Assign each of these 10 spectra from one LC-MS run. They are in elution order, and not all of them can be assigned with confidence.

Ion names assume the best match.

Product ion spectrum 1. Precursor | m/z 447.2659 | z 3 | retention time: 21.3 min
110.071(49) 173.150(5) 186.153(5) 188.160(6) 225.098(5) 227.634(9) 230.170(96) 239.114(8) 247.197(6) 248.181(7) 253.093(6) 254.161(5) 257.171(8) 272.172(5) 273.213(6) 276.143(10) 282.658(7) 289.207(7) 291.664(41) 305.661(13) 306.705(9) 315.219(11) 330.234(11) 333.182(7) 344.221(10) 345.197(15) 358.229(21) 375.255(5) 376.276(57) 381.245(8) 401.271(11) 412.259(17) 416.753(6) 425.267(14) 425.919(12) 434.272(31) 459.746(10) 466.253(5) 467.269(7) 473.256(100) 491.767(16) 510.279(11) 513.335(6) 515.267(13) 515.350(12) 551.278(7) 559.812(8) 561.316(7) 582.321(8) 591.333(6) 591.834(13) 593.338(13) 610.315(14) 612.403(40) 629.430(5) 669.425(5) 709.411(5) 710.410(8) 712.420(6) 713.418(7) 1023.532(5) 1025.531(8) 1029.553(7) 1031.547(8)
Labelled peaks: y(1) +K[+229.1629] = 376.276; y(3) +PR = 629.430; y(3)++ = 315.219; y(5)++ +HT = 434.272; b(1) +[+229.1629]-Q = 358.229; b(2) +N[+0.9840] = 473.256; b(3) +H = 610.315; b(3)++ = 305.661; y(2)-NH3 = 515.350; y(3)-NH3 = 612.403; y(3)-NH3++ = 306.705; y(5)-H2O++ = 425.267; a(1) = 330.234; a(3) = 582.321; int(N[+0.9840]H-CO) = 225.098; int(HT) = 239.114; int(N[+0.9840]H) = 253.093; int(PR) = 254.161; imm H = 110.071; cleaved tag = 230.170
Best candidate: [+229.1629]-QN[+0.9840]HTPRK[+229.1629] [90%]
Precursor mass error: -1.1 ppm

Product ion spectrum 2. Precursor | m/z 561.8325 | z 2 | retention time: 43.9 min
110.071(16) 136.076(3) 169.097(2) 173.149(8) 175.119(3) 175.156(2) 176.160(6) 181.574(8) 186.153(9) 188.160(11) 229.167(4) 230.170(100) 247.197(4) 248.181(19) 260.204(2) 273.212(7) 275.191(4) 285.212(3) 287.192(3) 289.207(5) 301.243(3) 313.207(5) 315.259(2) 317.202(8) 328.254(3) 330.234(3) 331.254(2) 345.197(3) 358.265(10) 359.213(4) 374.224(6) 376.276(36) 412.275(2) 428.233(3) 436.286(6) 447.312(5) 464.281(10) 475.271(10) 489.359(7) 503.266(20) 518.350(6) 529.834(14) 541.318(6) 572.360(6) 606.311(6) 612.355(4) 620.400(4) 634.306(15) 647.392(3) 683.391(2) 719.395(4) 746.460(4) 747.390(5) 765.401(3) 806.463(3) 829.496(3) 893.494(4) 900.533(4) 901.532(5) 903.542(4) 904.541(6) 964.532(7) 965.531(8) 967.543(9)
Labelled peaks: y(1) +K[+229.1629] = 376.276; y(2) +A = 447.312; y(3) +A = 518.350; b(1) +[+229.1629]-S = 317.202; b(2) +G = 374.224; b(3) +E = 503.266; y(1)-H2O = 358.265; a(1) = 289.207; a(3) = 475.271; cleaved tag = 230.170
Best candidate: [+229.1629]-SGETAAK[+229.1629] selected as M+1 [25%]; [+229.1629]-SPPAP[+15.9949]PRR [20%]; [+229.1629]-SPPAPP[+15.9949]RR [20%]; none of these [35%]

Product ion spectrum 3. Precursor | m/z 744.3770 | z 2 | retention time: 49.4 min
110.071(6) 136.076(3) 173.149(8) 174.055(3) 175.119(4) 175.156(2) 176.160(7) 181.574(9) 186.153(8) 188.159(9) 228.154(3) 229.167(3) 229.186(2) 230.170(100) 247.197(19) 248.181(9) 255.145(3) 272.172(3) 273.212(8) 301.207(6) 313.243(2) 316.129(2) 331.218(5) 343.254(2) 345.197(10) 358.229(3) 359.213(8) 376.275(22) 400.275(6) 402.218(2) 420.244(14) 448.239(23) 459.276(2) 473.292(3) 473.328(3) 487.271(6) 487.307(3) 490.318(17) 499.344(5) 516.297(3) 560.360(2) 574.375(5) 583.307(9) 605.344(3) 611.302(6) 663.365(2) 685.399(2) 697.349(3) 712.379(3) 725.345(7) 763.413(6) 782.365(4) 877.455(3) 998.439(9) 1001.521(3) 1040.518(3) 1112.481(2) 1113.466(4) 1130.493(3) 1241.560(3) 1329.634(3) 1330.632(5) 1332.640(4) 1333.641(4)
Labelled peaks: y(1) +K[+229.1629] = 376.275; y(2) +N = 490.318; y(3) +D = 605.344; y(5) +GT = 763.413; y(6) +N = 877.455; y(7) +Y = 1040.518; b(1) +[+229.1629]-W[+31.9898] = 448.239; b(2) +Y = 611.302; b(3) +N = 725.345; b(4) +G = 782.365; b(6) +TD = 998.439; b(7) +N = 1112.481; y(2)-NH3 = 473.292; a(1) = 420.244; a(2) = 583.307; a(3) = 697.349; imm Y = 136.076; cleaved tag = 230.170
Best candidate: [+229.1629]-W[+31.9898]YNGTDNK[+229.1629] [90%]
Precursor mass error: -4.3 ppm

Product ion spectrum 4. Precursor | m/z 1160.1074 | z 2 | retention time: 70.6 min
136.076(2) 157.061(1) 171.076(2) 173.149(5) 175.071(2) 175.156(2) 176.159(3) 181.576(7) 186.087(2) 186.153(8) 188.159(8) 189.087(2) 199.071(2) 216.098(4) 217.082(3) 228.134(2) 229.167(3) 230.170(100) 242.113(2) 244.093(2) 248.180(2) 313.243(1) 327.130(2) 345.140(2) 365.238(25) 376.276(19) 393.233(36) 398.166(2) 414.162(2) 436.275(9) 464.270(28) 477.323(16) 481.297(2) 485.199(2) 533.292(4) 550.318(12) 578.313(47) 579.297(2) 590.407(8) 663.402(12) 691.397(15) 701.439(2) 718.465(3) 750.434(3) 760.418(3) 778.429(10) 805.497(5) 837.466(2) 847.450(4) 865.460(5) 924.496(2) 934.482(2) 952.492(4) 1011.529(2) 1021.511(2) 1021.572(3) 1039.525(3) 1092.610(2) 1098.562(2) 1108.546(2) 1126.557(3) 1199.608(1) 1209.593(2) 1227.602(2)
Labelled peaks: y(1) +K[+229.1629] = 376.276; y(2) +T = 477.323; y(3) +L = 590.407; y(4) +Q = 718.465; y(5) +S = 805.497; y(7) +SE = 1021.572; y(8) +A = 1092.610; b(1) +[+229.1629]-Y = 393.233; b(2) +A = 464.270; b(3) +N = 578.313; b(4) +L = 691.397; b(5) +S = 778.429; b(6) +S = 865.460; b(7) +S = 952.492; b(8) +S = 1039.525; b(9) +S = 1126.557; b(10) +T = 1227.602; y(4)-NH3 = 701.439; b(5)-H2O = 760.418; b(6)-H2O = 847.450; b(7)-H2O = 934.482; b(8)-H2O = 1021.511; b(9)-H2O = 1108.546; b(10)-H2O = 1209.593; a(1) = 365.238; a(2) = 436.275; a(3) = 550.318; a(4) = 663.402; a(5) = 750.434; a(6) = 837.466; a(7) = 924.496; a(8) = 1011.529; a(9) = 1098.562; a(10) = 1199.608; int(SS-H2O) = 157.061; int(ST-H2O) = 171.076; int(SS) = 175.071; int(AN) = 186.087; int(ST) = 189.087; int(SE-H2O) = 199.071; int(SQ) = 216.098; int(SE) = 217.082; int(NL) = 228.134; int(ESQ-H2O) = 327.130; int(ESQ) = 345.140; imm Y = 136.076; cleaved tag = 230.170
Best candidate: [+229.1629]-YANLSSSSSTASESQLTK[+229.1629] [99%]
Precursor mass error: -0.2 ppm

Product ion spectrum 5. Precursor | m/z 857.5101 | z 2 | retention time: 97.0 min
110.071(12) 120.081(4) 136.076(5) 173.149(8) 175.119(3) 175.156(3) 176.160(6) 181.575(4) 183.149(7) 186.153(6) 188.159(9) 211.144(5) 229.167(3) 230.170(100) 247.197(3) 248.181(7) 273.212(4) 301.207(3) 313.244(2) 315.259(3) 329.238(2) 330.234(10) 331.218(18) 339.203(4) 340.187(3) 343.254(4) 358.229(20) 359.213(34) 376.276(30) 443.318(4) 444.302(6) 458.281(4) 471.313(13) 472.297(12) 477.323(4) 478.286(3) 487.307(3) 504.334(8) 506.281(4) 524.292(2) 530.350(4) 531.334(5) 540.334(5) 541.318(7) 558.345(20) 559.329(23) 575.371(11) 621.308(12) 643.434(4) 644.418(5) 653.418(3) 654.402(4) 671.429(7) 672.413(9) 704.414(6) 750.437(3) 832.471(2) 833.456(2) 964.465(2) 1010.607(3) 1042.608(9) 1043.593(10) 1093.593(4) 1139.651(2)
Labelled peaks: y(1) +K[+229.1629] = 376.276; y(2) +Q = 504.334; y(3) +A = 575.371; y(4) +E = 704.414; y(5) +Q[+0.9840] = 833.456; y(7) +PL = 1043.593; b(1) +[+229.1629]-Q = 358.229; b(2) +L = 471.313; b(3) +S = 558.345; b(4) +L = 671.429; b(7) +PLQ[+0.9840] = 1010.607; b(8) +E = 1139.651; y(2)-NH3 = 487.307; b(3)-H2O = 540.334; b(3)-NH3 = 541.318; b(4)-H2O = 653.418; b(4)-NH3 = 654.402; a(1) = 330.234; a(2) = 443.318; a(3) = 530.350; a(4) = 643.434; int(PLQ[+0.9840]) = 340.187; cleaved tag = 230.170
Best candidate: [+229.1629]-QLSLPLQ[+0.9840]EAQK[+229.1629] [95%]
Precursor mass error: -1.3 ppm

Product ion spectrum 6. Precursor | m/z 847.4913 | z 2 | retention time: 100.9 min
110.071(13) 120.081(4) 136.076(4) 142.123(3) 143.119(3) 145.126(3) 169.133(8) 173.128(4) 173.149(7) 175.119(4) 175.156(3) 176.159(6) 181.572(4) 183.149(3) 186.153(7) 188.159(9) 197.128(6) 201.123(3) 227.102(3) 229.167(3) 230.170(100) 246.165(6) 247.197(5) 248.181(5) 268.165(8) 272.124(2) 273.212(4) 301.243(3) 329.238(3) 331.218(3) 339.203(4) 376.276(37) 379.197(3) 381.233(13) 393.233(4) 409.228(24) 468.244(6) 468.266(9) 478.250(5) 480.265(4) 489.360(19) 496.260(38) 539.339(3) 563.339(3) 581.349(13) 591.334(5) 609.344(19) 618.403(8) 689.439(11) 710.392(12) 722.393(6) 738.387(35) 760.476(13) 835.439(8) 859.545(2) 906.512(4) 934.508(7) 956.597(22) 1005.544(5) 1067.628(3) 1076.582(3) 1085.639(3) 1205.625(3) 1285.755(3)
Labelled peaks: none
Best candidate: none found

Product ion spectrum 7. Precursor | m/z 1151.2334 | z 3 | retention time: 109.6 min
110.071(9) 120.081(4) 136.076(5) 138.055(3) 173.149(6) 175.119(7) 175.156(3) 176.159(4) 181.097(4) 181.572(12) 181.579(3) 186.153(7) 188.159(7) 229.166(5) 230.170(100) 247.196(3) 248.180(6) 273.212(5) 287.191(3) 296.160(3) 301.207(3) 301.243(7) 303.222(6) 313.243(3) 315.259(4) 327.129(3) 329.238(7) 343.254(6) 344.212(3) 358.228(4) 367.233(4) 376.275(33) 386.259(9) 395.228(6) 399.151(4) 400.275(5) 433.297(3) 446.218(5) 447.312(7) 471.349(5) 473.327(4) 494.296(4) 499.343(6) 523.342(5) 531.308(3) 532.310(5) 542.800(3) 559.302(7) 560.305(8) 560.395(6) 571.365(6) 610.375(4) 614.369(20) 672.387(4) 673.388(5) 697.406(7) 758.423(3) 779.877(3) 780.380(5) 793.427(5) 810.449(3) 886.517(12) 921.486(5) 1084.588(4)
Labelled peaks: y(1) +K[+229.1629] = 376.275; y(2) +F = 523.342; y(3) +S = 610.375; y(4) +S = 697.406; b(1) +[+229.1629]-L = 343.254; b(3) +LD = 571.365; b(7) = 1084.588; b(7)++ = 542.800; b(11)++ = 779.877; a(1) = 315.259; imm F = 120.081; imm Y = 136.076; cleaved tag = 230.170; b(11)++ 13C = 780.380
Best candidate: [+229.1629]-LLDRNQDETEDTELQGM[+15.9949]NEYLSSFK[+229.1629] selected as M+2 [90%]

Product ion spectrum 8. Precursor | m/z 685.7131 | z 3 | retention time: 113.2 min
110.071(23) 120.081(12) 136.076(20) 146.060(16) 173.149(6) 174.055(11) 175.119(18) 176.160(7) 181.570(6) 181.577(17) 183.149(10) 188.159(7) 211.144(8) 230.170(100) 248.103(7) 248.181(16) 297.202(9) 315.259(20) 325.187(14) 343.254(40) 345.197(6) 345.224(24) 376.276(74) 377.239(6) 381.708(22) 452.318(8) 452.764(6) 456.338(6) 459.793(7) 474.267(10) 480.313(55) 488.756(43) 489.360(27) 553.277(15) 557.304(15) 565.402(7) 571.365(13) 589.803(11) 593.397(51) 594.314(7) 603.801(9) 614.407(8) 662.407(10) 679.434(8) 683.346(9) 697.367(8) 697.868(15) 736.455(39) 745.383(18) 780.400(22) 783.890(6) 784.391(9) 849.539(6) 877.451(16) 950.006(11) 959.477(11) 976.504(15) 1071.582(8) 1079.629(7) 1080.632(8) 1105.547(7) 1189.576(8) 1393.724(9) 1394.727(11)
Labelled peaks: y(1) +K[+229.1629] = 376.276; y(2) +I = 489.360; y(3) +W[+3.9949] = 679.434; y(4) +G = 736.455; y(5) +I = 849.539; y(7) +ET = 1079.629; b(1) +[+229.1629]-F = 377.239; b(4)++ +NRD = 381.708; b(6) +VD = 976.504; b(6)++ = 488.756; b(7) +E = 1105.547; b(7)++ = 553.277; b(8)++ +T = 603.801; b(11)++ +IGW[+3.9949] = 783.890; y(3)-NH3 = 662.407; b(4)-NH3 = 745.383; b(6)-NH3 = 959.477; b(8)-NH3 = 1189.576; imm F = 120.081; cleaved tag = 230.170; b(11)++ 13C = 784.391; y(7) 13C = 1080.632
Best candidate: [+229.1629]-FNRDVDETIGW[+3.9949]IK[+229.1629] [90%]
Precursor mass error: -1.3 ppm

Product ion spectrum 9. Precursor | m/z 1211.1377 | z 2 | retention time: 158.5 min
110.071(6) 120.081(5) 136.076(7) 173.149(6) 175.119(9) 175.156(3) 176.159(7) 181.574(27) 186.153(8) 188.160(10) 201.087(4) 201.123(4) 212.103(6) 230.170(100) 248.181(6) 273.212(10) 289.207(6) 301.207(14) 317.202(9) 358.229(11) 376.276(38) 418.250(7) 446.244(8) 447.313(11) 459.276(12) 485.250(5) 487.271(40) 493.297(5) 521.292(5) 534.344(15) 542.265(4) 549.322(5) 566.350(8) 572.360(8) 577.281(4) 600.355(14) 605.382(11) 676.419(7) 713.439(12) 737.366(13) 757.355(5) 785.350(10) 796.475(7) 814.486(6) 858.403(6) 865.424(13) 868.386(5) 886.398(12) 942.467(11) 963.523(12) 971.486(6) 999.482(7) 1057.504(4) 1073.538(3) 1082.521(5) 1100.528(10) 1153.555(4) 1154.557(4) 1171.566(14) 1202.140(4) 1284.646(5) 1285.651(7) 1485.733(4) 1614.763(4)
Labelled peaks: y(1) +K[+229.1629] = 376.276; y(2) +W[+3.9949] = 566.350; y(5) +PNW = 963.523; b(1) +[+229.1629]-A = 301.207; b(2) +G = 358.229; b(3) +E = 487.271; b(4) +I = 600.355; b(5) +I = 713.439; b(6) +T = 814.486; y(2)-NH3 = 549.322; b(6)-H2O = 796.475; a(1) = 273.212; a(3) = 459.276; a(4) = 572.360; precursor-H2O++ = 1202.140; cleaved tag = 230.170
Best candidate: [+229.1629]-AGEIITVLDDSDPNWW[+3.9949]K[+229.1629] [90%]
Precursor mass error: -0.9 ppm

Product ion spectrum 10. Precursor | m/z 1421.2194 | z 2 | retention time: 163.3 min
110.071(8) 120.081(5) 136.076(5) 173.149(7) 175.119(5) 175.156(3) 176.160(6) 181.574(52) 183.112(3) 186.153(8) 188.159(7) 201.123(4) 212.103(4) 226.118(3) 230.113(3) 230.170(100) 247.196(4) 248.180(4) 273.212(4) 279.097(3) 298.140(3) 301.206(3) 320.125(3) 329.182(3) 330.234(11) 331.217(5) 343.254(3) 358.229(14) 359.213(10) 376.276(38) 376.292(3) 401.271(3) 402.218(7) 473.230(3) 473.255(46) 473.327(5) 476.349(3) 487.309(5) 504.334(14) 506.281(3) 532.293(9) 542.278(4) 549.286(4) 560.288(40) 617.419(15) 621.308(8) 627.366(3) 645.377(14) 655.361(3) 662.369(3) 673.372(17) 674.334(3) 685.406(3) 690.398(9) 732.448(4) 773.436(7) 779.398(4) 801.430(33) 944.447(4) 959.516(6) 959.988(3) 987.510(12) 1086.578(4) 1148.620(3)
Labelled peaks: y(1) +K[+229.1629] = 376.276; y(2) +Q = 504.334; y(3) +I = 617.419; y(4) +D = 732.448; b(1) +[+229.1629]-Q = 358.229; b(2) +D = 473.255; b(3) +S = 560.288; b(4) +I = 673.372; b(5) +Q = 801.430; b(6) +W = 987.510; b(7) +V = 1086.578; y(2)-NH3 = 487.309; b(3)-H2O = 542.278; b(4)-H2O = 655.361; a(1) = 330.234; a(3) = 532.293; a(4) = 645.377; a(5) = 773.436; a(6) = 959.516; int(SI-H2O) = 183.112; int(SI) = 201.123; int(YD) = 279.097; int(SIQ) = 329.182; imm Y = 136.076; cleaved tag = 230.170
Best candidate: [+229.1629]-QDSIQWVYDSLESAQEDIQK[+229.1629] selected as M+1 [99%]

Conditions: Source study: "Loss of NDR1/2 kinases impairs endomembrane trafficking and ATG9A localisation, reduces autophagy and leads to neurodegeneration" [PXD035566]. The sample originates from Mus musculus. Proteins were digested with trypsin. Acquired on Orbitrap Eclipse with HCD.